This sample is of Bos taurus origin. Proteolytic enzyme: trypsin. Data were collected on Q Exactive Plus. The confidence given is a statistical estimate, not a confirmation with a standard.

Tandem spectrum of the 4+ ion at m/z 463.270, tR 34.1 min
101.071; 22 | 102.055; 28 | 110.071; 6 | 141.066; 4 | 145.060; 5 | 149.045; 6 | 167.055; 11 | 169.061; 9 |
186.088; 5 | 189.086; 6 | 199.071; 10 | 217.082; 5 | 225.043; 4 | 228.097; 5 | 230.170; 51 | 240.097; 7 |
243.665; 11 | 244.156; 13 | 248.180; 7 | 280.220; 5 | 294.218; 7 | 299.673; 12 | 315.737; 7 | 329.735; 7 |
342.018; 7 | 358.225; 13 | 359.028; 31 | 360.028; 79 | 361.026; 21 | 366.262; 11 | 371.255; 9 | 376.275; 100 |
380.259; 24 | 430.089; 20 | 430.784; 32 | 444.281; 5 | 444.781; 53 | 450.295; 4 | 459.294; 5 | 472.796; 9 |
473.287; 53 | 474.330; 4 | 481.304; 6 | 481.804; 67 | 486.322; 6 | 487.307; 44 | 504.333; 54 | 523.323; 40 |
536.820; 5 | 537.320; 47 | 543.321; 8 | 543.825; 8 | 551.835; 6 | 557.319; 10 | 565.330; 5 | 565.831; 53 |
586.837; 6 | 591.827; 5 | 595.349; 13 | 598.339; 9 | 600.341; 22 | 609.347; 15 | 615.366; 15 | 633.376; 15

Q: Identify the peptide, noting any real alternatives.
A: [TMT6plex]-K[TMT6plex]ATEGQGSEQK[TMT6plex]
Probability correct: 0.99

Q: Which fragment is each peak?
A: 101.07: immonium Q | 102.06: immonium E | 145.06: internal-GS | 186.09: internal-GQ | 189.09: internal-SE-CO | 199.07: internal-SE-H2O | 217.08: internal-SE | 230.17: cleaved tag | 244.16: y2-NH3(2+) | 294.22: b1(2+) | 329.74: b2(2+) | 371.26: b3-H2O(2+) | 376.28: y1 | 380.26: b3(2+) | 444.78: b4(2+) | 473.29: b5(2+) | 486.32: y2-H2O | 487.31: y2-NH3 | 504.33: y2 | 537.32: b6(2+) | 557.32: b7-NH3(2+) | 565.83: b7(2+) | 600.34: b8-H2O(2+) | 609.35: b8(2+) | 615.37: y3-H2O | 633.38: y3

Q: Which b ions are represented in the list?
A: b1, b2, b3, b4, b5, b6, b7 and b8.

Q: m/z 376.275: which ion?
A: Identity of m/z 376.275: y1 - the last residue (K), charge 1+.

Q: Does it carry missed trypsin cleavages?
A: Yes, 1; the enzyme did not cut after K1.

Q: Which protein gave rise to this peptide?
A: Antithrombin-III (SERPINC1, P41361), residues 62 to 72.